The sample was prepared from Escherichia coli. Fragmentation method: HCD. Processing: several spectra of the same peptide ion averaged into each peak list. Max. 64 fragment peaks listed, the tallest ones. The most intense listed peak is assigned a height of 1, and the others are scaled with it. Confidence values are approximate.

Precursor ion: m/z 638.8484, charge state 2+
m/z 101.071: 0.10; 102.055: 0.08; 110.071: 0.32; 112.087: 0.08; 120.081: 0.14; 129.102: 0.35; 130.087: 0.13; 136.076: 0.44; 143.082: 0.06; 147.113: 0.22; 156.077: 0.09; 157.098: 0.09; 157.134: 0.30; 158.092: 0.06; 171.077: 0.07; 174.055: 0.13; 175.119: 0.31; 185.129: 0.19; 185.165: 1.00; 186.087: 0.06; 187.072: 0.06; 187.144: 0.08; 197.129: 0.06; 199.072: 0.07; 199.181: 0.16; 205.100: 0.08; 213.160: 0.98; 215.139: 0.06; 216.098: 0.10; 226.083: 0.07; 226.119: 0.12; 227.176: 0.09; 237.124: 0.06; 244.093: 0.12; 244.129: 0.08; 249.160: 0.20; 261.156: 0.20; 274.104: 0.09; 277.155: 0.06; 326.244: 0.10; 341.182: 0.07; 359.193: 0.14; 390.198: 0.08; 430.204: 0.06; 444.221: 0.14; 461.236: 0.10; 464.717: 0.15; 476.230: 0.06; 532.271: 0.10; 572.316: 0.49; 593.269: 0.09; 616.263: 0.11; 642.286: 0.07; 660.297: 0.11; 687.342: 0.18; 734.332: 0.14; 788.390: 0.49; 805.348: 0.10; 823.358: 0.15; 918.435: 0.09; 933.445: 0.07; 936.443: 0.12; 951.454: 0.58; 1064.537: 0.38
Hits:
#1 VLLYTDGRPDK | firm, 99%
PTMs: none
Elemental formula: C57H93N15O18
Theoretical neutral mass: 1275.6823 Da
Protein: UPF0194 membrane protein YbhG (ybhG, P75777)
Residues: 261-271
Residues whose order the peaks leave open: V1-L2, G7-R8, P9-D10
Identified fragments: imm(R-NH3) = 112.087, y1-H2O = 129.102, y1-NH3 = 130.087, imm(Y) = 136.076, y1 = 147.113, a2 = 185.165, int LL-CO = 199.181, b2 = 213.160, int LL = 227.176, y2-H2O = 244.129, int LY-CO = 249.160, int TDG = 274.104, int LY = 277.155, b3 = 326.244, y3-H2O = 341.182, y3 = 359.193, int TDGR = 430.204, y8 2+ = 476.230, y5 = 572.316, y6 = 687.342, y7 = 788.390, y8-H2O = 933.445, y8 = 951.454, y9 = 1064.537